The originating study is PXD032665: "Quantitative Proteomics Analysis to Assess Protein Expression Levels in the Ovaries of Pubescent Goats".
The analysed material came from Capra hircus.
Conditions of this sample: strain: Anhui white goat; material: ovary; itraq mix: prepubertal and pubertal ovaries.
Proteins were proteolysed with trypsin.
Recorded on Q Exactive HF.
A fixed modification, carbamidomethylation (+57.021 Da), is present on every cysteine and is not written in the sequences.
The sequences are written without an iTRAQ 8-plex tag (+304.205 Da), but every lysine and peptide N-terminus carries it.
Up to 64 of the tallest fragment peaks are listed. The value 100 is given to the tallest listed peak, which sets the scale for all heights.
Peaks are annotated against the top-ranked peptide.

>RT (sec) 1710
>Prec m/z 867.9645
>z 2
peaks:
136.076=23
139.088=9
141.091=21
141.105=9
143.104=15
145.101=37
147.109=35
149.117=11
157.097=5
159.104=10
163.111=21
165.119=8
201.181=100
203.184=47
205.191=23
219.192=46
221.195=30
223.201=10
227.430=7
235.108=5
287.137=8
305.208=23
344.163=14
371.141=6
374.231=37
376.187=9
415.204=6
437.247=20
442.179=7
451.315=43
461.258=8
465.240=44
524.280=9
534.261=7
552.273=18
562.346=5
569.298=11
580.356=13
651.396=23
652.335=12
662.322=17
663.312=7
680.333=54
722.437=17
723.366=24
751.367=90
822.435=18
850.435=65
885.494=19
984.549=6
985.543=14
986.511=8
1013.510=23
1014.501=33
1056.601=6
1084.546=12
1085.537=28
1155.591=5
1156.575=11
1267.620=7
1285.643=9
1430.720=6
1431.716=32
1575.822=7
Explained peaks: y1 451.32; y2 580.36; y3 651.40; y4 722.44; y5 885.49; y6 984.55; b1 465.24; b2 552.27; b3 680.33; b4 751.37; b5 850.44; b6 1013.51; b7 1084.55; b8 1155.59; y2-18 562.35; b2-18 534.26; b3-18 662.32; b3-17 663.31; a1 437.25; a2 524.28; a3 652.34; a5 822.44; int. YA 235.11; Imm-Y 136.08
Sequence: CSQAVYAAEK [very high]
Modifications: only the fixed ones | Chemical formula: C61[13C]14H123N19[15N]2O23S | Theoretical neutral mass: 1733.9232 Da | Error: -5.0 ppm | Explained intensity: 42% | Backbone bonds with an ion: 9 of 9 | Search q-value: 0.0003 | Protein match: Cysteine and glycine-rich protein 1 (CSRP1, A0A8C2R4C2) | Measured neutral mass: 1733.914 Da | Residues whose order the peaks leave open: none